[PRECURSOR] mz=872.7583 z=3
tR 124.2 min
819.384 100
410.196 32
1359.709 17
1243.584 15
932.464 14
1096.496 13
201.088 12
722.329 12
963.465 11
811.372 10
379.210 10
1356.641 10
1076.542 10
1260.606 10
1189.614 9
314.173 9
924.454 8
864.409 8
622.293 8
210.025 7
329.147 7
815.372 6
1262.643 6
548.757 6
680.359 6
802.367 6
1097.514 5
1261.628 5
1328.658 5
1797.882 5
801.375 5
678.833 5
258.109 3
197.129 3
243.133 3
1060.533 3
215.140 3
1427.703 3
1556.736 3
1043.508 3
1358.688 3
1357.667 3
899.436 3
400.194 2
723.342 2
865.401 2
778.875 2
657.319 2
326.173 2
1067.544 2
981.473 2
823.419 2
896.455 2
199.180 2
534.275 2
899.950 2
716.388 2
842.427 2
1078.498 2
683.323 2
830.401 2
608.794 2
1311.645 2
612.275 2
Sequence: ERNPDAQLGDFIAEQLPPMDFGR
Estimated probability: 0.99
Chemical formula: C114H174N32O37S | Calculated mass: 2615.2438 Da | Mass error: +3.5 ppm | Share of listed intensity explained: 73% | Precursor neutral mass: 2615.253 Da | Residues whose order the peaks leave open: E1-N3, P4-D5, P18-D20, F21-R23
Ion assignments:
int(AE) 201.09
int(EQ) 258.11
int(IAE) 314.17
int(AEQ) 329.15
y(3) 379.21
b(3) 400.19
y(7)++ 410.20
b(10)++ 548.76
b(5) 612.28
b(11)++ 622.29
b(12)++ 678.83
b(6) 683.32
y(6) 722.33
b(14)++ 778.88
y(7)-H2O 801.38
y(7)-NH3 802.37
b(7) 811.37
y(7) 819.38
b(16)++ 899.44
b(8) 924.45
y(8) 932.46
b(9)-H2O 963.47
b(9) 981.47
y(9)-NH3 1043.51
y(9) 1060.53
b(10)-H2O 1078.50
b(10) 1096.50
b(11) 1243.58
y(11) 1260.61
a(12) 1328.66
b(12) 1356.64
b(13) 1427.70
b(14) 1556.74
b(16) 1797.88

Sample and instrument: Digestion protease: trypsin. Instrument of acquisition: Q Exactive.